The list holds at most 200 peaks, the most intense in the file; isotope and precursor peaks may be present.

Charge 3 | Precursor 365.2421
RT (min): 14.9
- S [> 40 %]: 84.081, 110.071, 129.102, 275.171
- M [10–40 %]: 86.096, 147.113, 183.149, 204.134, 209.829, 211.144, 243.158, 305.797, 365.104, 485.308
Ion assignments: {"147.113": "y1 +K", "204.134": "y2 +G", "275.171": "y3 +A", "485.308": "y5 +PL", "243.158": "y5²⁺", "129.102": "b2²⁺ +KK", "183.149": "int LP-CO", "211.144": "int LP", "84.081": "imm K-NH3", "86.096": "imm L/I"}
Candidates:
#1 KKLPAAPLAGK, 0.99
Mods: none
Molecular formula: C51H92N14O12
Theoretical neutral mass: 1092.7019 Da
Explained intensity: 74%
Protein's organism: Toxoplasma gondii
Residues the ladder does not order: L3-A6, P7-L8

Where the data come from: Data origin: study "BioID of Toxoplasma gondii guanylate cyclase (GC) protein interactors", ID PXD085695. The sample is from Toxoplasma gondii RH. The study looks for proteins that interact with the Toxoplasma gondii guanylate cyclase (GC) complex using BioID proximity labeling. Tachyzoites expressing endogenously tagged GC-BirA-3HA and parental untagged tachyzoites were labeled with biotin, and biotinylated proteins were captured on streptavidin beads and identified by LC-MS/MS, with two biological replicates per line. Protein cleavage by trypsin. Note that the instrument was Q Exactive.